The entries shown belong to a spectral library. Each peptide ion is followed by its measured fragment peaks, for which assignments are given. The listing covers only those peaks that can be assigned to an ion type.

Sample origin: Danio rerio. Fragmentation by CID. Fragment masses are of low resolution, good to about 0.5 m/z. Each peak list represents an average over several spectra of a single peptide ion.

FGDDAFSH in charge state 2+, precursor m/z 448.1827
156.00 20 y1
177.00 18 a2
205.00 47 b2
243.20 17 y2
320.20 43 b3
372.20 7 y3-18
390.20 47 y3
417.20 23 b4-18
435.20 50 b4
439.20 56 precursor-18^2
461.20 68 y4
462.20 16 y4 iso1
488.20 8 b5-18
506.20 19 b5
558.40 7 y5-18
576.40 49 y5
577.40 18 y5 iso1
653.40 6 b6
691.40 100 y6
692.40 30 y6 iso1
748.40 88 y7
749.40 26 y7 iso1
Match confidence: 99%